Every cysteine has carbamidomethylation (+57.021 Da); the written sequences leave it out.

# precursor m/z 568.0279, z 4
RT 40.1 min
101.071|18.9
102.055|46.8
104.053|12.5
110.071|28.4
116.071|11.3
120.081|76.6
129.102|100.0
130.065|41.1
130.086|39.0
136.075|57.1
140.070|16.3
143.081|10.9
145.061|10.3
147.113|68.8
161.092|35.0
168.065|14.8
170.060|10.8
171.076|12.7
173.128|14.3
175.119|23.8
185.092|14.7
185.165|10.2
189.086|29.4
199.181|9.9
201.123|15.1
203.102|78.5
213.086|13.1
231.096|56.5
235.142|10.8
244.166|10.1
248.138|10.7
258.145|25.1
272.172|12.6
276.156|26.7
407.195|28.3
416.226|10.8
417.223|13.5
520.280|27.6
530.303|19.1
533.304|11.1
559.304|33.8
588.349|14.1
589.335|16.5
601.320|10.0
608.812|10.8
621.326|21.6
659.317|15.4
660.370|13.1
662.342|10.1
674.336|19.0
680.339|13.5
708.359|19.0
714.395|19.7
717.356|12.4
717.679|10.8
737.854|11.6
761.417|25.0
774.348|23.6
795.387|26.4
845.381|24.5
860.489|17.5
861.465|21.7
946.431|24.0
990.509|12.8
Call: TEEGDTKVRDTLESSTLMEK - 90%
PTMs: none | Cleavages seen: 8 of 19 | Protein: Coiled-coil domain-containing protein 183 (CCDC183, Q5T5S1) | Position in protein: 461-480 | Taxon: Homo sapiens | Precursor neutral mass: 2268.082 Da | Order taken from the database: T1-E2, E3-E13
Fragment ions: 102.055 (Imm-E); 104.053 (Imm-M); 129.102 (y1-H2O); 130.086 (y1-NH3); 147.113 (y1); 203.102 (a2); 213.086 (b2-H2O); 231.096 (b2); 258.145 (y2-H2O); 276.156 (y2); 407.195 (y3); 520.280 (y4); 621.326 (y5); 680.339 (y18^3); 708.359 (y6); 737.854 (b13^2); 795.387 (y7)

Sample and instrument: The sample material stems from Homo sapiens. Conditions of this sample: material: ejaculated spermatozoa. Digest: trypsin. Peptide fragmentation: HCD.